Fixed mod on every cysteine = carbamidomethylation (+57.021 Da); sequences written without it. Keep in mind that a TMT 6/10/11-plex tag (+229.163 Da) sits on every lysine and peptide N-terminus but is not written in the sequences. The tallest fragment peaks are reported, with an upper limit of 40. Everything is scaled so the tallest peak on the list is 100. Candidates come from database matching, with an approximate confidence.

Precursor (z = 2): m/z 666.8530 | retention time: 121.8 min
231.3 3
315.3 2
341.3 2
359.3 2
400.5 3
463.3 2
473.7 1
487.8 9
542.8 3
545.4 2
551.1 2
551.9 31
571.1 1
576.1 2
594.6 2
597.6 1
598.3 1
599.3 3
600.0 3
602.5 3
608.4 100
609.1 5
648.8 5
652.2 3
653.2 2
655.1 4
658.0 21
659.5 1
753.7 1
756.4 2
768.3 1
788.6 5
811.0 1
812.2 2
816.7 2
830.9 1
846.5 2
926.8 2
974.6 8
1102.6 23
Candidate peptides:
#1 GLSDGEWQLV (very strong, 99%)
Modified residues: only the fixed ones
Chemical formula: C57[13C]4H94N13[15N]O19
Calculated monoisotopic mass: 1331.6924 Da
Mass error: -0.7 ppm
Explained intensity: 25%
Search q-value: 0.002
Taxon: Mus musculus
Order not fixed by the main ion series: G1-L2, S3-D4, L9-V10
Fragment matches:
231.3 3 y2
315.3 2 unassigned
341.3 2 unassigned
359.3 2 unassigned
400.5 3 b2
463.3 2 unassigned
473.7 1 unassigned
487.8 9 unassigned
542.8 3 unassigned
545.4 2 unassigned
551.1 2 unassigned
551.9 31 unassigned
571.1 1 unassigned
576.1 2 unassigned
594.6 2 unassigned
597.6 1 unassigned
598.3 1 unassigned
599.3 3 unassigned
600.0 3 unassigned
602.5 3 b4
608.4 100 unassigned
609.1 5 unassigned
648.8 5 unassigned
652.2 3 unassigned
653.2 2 unassigned
655.1 4 unassigned
658.0 21 prec-H2O(2+)
659.5 1 b5
753.7 1 unassigned
756.4 2 unassigned
768.3 1 unassigned
788.6 5 b6
811.0 1 unassigned
812.2 2 unassigned
816.7 2 unassigned
830.9 1 unassigned
846.5 2 unassigned
926.8 2 unassigned
974.6 8 b7
1102.6 23 b8

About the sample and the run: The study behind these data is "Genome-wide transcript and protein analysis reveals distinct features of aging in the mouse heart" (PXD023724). The sample was taken from Mus musculus. Recorded for this sample: strain: Diversity Outbred; material: heart; mixed in run: 10 mice of ages 6, 12 and 18 months, both sexes. The proteins had been digested by trypsin. Fragmentation: CID; instrument: Orbitrap Fusion. Fragment masses are of low resolution, good to about 0.5 m/z.